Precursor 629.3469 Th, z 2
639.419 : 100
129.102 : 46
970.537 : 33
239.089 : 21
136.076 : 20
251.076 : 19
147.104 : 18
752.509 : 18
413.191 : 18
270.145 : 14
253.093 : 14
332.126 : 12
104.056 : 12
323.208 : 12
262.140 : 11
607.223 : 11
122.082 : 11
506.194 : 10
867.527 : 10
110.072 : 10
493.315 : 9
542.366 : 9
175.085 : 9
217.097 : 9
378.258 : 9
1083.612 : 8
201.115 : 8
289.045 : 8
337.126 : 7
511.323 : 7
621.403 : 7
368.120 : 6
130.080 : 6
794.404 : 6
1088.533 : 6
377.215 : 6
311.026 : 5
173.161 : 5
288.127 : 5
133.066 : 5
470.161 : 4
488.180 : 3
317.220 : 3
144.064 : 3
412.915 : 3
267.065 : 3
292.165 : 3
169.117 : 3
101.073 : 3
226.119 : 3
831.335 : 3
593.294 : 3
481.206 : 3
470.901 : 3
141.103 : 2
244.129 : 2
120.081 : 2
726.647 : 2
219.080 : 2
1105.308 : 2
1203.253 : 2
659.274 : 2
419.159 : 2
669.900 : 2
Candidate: SSICDIPPKGLK (very strong, 99%)
Calculated monoisotopic mass: 1256.6799 Da
Explained intensity: 47%
Bond coverage: 7 of 11
Residues the ladder does not order: P8-K9, G10-K12
Assigned peaks: 639.419 [y6], 129.102 [y1-H2O], 970.537 [y9], 752.509 [y7], 270.145 [b3-H2O], 332.126 [int. ICD], 323.208 [int. PPK], 506.194 [b5], 867.527 [y8], 493.315 [int. PPKGL], 542.366 [y5], 1083.612 [y10], 488.180 [b5-H2O], 317.220 [y3], 419.159 [int. SICD]

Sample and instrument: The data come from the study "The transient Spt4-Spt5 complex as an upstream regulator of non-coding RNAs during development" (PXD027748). Source species: Paramecium tetraurelia. The sample: material: whole-cell extract; time: beginning of sexual cycle (meiosis); medium: WGP medium, then starved; extract: anti-FLAG immunoprecipitate. Proteins were cut into peptides with trypsin. The experiment used Q Exactive as its mass spectrometer.